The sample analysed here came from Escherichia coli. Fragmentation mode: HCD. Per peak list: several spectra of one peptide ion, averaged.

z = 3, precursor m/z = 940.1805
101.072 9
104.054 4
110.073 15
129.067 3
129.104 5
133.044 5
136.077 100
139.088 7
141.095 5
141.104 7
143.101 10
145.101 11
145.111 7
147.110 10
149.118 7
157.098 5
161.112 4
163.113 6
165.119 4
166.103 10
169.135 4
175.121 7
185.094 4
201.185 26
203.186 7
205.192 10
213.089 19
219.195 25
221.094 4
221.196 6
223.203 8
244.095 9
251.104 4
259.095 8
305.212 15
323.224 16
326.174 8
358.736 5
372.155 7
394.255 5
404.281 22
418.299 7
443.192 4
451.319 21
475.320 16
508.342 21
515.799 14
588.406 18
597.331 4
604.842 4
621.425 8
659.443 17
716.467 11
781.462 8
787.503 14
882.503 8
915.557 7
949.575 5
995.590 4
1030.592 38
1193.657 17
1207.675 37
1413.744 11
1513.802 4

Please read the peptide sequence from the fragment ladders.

With m/z 940.1805 and charge 3+, the precursor has a neutral mass of 2817.520 Da.

y series read C-terminus first; origin at water plus a proton (19.018):
y1 451.319: +432.301 = K(+304.21)
y2 508.342: +57.023 = G
y3 621.425: +113.083 = L/I
y(n) 781.462: +160.037 = a gap that fits C + G (order open)
y(n) 882.503: +101.041 = T
y(n) 995.590: +113.087 = L/I
y(n) 1207.675: +212.085 = a gap that fits D + P (order open)
Interval from the last y ion to the full peptide (MH+): 1610.85 = unidentified residues

b fragments, read from the N-terminus, starting with one proton (1.007):
b1 404.281: +403.274 = V with the terminal +304.21
b2 475.320: +71.039 = A
b3 588.406: +113.086 = L/I
b4 659.443: +71.037 = A
b5 716.467: +57.024 = G
b6 787.503: +71.036 = A
b7 915.557: +128.054 = Q
b8 1030.592: +115.035 = D
b9 1193.657: +163.065 = Y
b11 1413.744: +220.087 = a gap that fits G + Y (order open)

Between the cleavages of b 1413.744 and y 1207.675, by the precursor mass: 198.12 = a gap that fits P + T (order open)

Putting the steps together: (itraq8)-VALAGAQDY[220.087 Da][198.12 Da][212.085 Da]LT[160.037 Da]LGK(itraq8). This is not a full sequence. Each L may be isoleucine.

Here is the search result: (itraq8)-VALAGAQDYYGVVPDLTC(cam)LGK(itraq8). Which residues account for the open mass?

220.087 = YG (calculated 220.085)
198.12 = VV (calculated 198.137)
212.085 = PD (calculated 212.080)
160.037 = C(cam) (calculated 160.031)
Its calculated mass is 2817.520 Da, and the precursor gives 2817.520.

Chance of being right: 0.99
What each peak is:
mz,ion
136.08,imm(Y)
1030.59,b_8+
1207.68,y_8+
404.28,b_1+
451.32,y_1+
508.34,y_2+
213.09,int(PD)
588.41,b_3+
659.44,b_4+
1193.66,b_9+
475.32,b_2+
305.21,intact tag
787.50,b_6+
716.47,b_5+
1413.74,b_11+
244.10,int(QD)
101.07,imm(Q)
621.43,y_3+
326.17,int(PDL)
781.46,y_4+
882.50,y_5+
915.56,b_7+
372.16,int(GAQD)
157.10,int(GV)
129.10,int(GV-CO)
133.04,imm(C(cam))
185.09,int(PD-CO)
221.09,int(YG)
995.59,y_6+
129.07,int(AG)